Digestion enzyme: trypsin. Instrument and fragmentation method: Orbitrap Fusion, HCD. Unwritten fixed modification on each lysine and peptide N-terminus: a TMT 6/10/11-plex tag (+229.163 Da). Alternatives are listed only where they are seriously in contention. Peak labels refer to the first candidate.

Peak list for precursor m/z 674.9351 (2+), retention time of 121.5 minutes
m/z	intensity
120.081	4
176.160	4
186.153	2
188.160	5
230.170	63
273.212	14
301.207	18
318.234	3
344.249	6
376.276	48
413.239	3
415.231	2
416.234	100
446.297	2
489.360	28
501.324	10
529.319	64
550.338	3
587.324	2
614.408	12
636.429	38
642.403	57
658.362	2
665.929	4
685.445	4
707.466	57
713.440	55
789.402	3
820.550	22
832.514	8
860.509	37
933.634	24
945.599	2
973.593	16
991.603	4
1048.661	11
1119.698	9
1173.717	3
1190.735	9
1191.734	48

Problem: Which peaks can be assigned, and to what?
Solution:
* 376.276 = y1+ +K
* 489.360 = y2+ +L
* 636.429 = y3+ +F
* 707.466 = y4+ +A
* 820.550 = y5+ +I
* 933.634 = y6+ +L
* 1048.661 = y7+ +D
* 301.207 = b1+ +A
* 416.234 = b2+ +D
* 529.319 = b3+ +L
* 642.403 = b4+ +I
* 713.440 = b5+ +A
* 860.509 = b6+ +F
* 973.593 = b7+ +L
* 273.212 = a1+
* 501.324 = a3+
* 614.408 = a4+
* 685.445 = a5+
* 832.514 = a6+
* 945.599 = a7+
* 665.929 = prec-H2O++
* 413.239 = DLIA internal
* 120.081 = immonium F
* 230.170 = intact tag

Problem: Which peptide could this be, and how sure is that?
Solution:
  ADLIAFLK (prob. 0.99)